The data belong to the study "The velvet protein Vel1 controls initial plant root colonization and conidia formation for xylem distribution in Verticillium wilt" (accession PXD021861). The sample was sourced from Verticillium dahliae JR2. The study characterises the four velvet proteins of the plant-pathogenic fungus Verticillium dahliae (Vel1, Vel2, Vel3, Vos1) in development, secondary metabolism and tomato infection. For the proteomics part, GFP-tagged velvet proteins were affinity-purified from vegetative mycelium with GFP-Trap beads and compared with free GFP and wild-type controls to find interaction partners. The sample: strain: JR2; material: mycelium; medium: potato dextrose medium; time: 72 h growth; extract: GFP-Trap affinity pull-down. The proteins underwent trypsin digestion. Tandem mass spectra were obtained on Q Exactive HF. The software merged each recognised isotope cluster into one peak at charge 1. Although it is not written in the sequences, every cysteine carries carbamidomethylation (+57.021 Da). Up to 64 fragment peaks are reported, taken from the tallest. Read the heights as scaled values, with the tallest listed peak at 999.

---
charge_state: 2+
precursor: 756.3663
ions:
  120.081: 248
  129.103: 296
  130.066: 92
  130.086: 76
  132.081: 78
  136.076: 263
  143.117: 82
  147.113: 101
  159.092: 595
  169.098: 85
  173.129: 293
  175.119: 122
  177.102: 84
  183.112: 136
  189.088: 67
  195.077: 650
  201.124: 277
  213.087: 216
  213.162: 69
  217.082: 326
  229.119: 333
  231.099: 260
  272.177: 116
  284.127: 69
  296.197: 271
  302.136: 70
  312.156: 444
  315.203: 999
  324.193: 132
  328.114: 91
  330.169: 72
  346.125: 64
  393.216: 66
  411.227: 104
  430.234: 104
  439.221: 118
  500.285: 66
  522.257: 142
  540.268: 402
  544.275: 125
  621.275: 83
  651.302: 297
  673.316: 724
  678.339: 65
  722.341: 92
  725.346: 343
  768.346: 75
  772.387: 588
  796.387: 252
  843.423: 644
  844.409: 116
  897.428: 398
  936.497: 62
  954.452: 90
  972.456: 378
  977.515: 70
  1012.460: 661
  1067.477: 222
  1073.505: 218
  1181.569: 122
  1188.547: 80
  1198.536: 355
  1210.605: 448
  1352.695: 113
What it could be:
1. [Gln->pyro-Glu]-QVLDTEAVENDPAK, 0.99
Modified residues: cyclisation to pyroglutamate on the N-terminus; Chemical formula: C64H102N16O26; Calculated monoisotopic mass: 1510.7151 Da; Precursor mass error: +1.9 ppm; Explained intensity: 56%; Bonds covered: 10 of 13; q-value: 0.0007; Protein match: PCI domain-containing protein (BJF96_g5360, A0A2J8D104); Observed mass: 1510.718 Da; Order not shown by the fragments: Q1-L3, P12-A13
Assigned peaks: y3 (315.203); y6 (673.316); y8 (843.423); y7 (772.387); int LDT-H2O (312.156); b5 (540.268); y9 (972.456); int LD (229.119); int DT (217.082); y1-H2O (129.103); y2-NH3 (201.124); a3 (296.197); int TE (231.099); y10 (1073.505); int DP (213.087); b5-H2O (522.257); a2 (183.112); b3 (324.193); y5 (544.275); b4 (439.221); y4 (430.234); a4 (411.227); y1 (147.113); b7-H2O (722.341); int DTE-H2O (328.114); y9-H2O (954.452); int PA (169.098); y11 (1188.547); y1-NH3 (130.086); int LDT (330.169); int TEA (302.136); int DPA (284.127); int VL (213.162); int DT-CO (189.088); int DTE (346.125)